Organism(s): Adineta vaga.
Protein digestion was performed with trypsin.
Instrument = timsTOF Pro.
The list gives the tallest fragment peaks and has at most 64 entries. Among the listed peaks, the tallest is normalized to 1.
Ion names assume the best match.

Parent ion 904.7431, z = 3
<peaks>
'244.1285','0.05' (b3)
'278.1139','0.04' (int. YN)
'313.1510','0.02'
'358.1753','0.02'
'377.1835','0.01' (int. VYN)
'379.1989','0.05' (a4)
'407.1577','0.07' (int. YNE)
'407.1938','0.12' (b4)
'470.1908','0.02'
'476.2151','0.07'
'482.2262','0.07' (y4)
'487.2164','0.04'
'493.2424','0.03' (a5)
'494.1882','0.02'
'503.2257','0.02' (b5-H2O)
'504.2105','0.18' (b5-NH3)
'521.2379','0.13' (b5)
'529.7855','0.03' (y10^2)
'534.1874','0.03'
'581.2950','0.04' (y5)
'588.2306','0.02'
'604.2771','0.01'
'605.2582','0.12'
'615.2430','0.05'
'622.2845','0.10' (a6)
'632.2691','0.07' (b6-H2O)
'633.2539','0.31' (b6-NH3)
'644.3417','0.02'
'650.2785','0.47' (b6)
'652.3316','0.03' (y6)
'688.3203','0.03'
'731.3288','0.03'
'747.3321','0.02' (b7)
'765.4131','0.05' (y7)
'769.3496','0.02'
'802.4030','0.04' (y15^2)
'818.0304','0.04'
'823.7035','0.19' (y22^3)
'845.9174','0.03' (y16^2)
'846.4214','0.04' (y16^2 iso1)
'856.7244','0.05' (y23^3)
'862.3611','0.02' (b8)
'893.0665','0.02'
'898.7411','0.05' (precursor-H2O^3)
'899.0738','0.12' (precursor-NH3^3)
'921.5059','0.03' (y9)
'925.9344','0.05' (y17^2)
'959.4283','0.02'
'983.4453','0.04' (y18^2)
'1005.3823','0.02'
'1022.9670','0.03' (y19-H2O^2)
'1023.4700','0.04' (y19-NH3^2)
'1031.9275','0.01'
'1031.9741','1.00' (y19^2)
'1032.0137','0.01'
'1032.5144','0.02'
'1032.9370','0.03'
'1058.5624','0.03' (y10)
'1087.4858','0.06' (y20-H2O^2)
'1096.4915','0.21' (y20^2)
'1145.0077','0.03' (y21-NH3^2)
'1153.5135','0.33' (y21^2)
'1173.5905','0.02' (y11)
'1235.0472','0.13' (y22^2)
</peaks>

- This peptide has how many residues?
  25 residues long.

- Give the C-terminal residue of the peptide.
  K (lysine).

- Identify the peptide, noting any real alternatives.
  SGVYNEPDC[Carbamidomethyl]SSTELDHGVLAVGYDK
Confidence: 99%